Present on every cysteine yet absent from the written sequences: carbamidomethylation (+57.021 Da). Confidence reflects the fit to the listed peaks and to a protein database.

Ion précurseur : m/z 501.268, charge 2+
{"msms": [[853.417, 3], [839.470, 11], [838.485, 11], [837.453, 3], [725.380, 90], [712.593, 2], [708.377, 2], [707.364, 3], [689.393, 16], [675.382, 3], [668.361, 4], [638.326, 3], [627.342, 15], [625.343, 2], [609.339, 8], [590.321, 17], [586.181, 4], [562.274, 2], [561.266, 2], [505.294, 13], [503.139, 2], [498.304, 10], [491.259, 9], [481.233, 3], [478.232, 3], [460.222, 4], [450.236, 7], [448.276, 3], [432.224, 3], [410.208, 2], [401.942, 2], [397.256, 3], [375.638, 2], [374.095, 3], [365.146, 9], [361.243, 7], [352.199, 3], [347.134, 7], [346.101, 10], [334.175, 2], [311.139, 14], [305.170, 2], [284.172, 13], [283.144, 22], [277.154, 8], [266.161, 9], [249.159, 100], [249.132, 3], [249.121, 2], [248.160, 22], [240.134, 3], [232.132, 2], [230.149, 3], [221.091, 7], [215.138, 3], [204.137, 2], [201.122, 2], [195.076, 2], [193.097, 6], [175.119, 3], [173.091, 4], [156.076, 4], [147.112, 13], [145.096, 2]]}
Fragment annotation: [(147.112, "y_1 +K"), (248.160, "y_2 +T"), (361.243, "y_3 +I"), (448.276, "y_4 +S"), (505.294, "y_5 +G"), (668.361, "y_6 +Y"), (725.380, "y_7 +G"), (277.154, "b_2 +YI"), (334.175, "b_3 +G"), (230.149, "y_2-H2O"), (707.364, "y_7-H2O"), (249.159, "a_2"), (193.097, "internal GY-CO"), (201.122, "internal SI"), (215.138, "internal IT"), (221.091, "internal GY"), (365.146, "internal GYGS")]
Putative peptide: YIGYGSITK
Conf.: 99%
Other contenders: n/a
Modifications: none; Chemical formula: C47H72N10O14; Calculated mass: 1000.5229 Da; Intensity explained: 53%; Bonds covered: 7 of 8; Measured neutral mass: 1000.521 Da

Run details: Experimental condition: organism: Bdellovibrio bacteriovorus; material: cells; extract: whole cell extract; method: Q Exactive, HCD, 120 min gradient. Digestion enzyme: trypsin. MS/MS fragmentation: HCD.